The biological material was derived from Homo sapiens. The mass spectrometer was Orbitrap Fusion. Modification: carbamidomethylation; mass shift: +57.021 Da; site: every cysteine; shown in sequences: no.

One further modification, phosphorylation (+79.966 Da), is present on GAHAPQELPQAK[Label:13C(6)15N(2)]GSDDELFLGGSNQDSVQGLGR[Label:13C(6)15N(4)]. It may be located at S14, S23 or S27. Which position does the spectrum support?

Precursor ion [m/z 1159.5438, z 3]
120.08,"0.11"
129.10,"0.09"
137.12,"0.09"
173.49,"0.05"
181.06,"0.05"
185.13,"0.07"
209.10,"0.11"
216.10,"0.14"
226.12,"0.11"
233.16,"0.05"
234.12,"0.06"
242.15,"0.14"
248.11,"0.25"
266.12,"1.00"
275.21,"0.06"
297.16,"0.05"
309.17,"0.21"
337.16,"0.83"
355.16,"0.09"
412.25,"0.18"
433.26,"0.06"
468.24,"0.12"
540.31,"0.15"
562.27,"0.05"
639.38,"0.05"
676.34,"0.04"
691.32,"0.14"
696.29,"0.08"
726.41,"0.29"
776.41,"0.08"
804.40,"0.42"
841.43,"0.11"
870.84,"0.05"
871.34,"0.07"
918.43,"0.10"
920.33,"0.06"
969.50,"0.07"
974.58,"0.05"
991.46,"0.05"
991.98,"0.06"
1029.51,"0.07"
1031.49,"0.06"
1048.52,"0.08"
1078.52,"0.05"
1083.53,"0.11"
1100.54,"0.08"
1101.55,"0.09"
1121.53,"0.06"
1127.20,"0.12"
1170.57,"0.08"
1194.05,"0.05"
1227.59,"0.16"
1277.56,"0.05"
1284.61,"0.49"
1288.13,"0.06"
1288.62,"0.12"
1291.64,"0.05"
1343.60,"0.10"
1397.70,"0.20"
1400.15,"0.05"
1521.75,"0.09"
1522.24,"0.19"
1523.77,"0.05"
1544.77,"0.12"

A modification at S14 accounts for y12 at 1227.59, y13 at 1284.61 and y14 at 1397.70, whereas one at S23 does not. ion(s): y7 at 726.41, y13 at 1284.61 and y14 at 1397.70 | fits: S14 | does not fit: S27. The modification is assigned to S14: GAHAPQELPQAK[Label:13C(6)15N(2)]GS[Phospho]DDELFLGGSNQDSVQGLGR[Label:13C(6)15N(4)].

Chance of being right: 99%
Explained peaks: 120.08 -> F immonium; 185.13 -> y1; 209.10 -> int(AH); 226.12 -> int(PQ); 242.15 -> y2; 248.11 -> b3-H2O; 266.12 -> b3; 297.16 -> int(APQ); 309.17 -> a4; 337.16 -> b4; 355.16 -> int(PQE); 412.25 -> y4; 433.26 -> int(PQAK[Label:13C(6)15N(2)]); 468.24 -> int(PQEL); 540.31 -> y5; 562.27 -> b6; 639.38 -> y6; 691.32 -> b7; 726.41 -> y7; 776.41 -> a8; 804.40 -> b8; 841.43 -> y8; 969.50 -> y9; 1029.51 -> b10; 1083.53 -> y10; 1100.54 -> b11; 1101.55 -> b11 isotope; 1170.57 -> y11; 1227.59 -> y12; 1284.61 -> y13; 1288.13 -> y25-H3PO4++; 1288.62 -> y25-H3PO4++ isotope; 1397.70 -> y14; 1521.75 -> y29-H3PO4++; 1522.24 -> y29-H3PO4++ isotope; 1544.77 -> y15